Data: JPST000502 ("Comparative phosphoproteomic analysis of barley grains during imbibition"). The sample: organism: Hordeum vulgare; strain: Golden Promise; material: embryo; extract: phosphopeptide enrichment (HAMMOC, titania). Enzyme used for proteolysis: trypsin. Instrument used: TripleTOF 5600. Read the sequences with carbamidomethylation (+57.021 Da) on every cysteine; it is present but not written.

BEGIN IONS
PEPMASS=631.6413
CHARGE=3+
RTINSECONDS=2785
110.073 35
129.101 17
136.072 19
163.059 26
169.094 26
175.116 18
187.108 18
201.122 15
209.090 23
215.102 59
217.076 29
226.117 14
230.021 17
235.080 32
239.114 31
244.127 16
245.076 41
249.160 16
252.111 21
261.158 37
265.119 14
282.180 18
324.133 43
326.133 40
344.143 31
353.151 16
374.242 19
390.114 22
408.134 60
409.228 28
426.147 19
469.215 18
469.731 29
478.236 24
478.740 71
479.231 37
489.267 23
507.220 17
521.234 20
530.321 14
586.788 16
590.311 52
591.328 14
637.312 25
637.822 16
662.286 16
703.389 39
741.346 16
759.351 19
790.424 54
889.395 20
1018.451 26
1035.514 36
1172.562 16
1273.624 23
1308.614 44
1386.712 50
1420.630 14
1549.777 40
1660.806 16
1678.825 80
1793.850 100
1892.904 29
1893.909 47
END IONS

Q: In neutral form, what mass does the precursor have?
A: Taking the proton mass 1.00728 off the m/z and then multiplying by 3 gives 1891.902 Da.

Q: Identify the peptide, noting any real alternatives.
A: VDEYITHNMSLTDINK, 99%

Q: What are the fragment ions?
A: 1793.850 is y15, 1678.825 is y14, 215.102 is b2, 790.424 is y7, 590.311 is y5, 1386.712 is y12, 1893.909 is precursor isotope, 245.076 is internal DE, 326.133 is b3-H2O, 1549.777 is y13, 703.389 is y6, 261.158 is y2, 1035.514 is y9, 110.073 is Imm-H, 239.114 is internal TH, 344.143 is b3, 1892.904 is precursor, 637.312 is y11 2+, 1273.624 is y11, 489.267 is y4, 252.111 is internal HN, 374.242 is y3, 187.108 is a2, 129.101 is y1-H2O, 244.127 is y2-NH3, 586.788 is y10 2+, 1172.562 is y10, 1660.806 is y14-H2O, 201.122 is internal SL

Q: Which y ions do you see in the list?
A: y2, y3, y4, y5, y6, y7, y9, y10, y11, y12, y13, y14 and y15.

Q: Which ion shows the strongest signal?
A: m/z 1793.850 is y15: the last 15 residues (DEYITHNMSLTDINK), charge 1+.

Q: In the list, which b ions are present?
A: b2 and b3.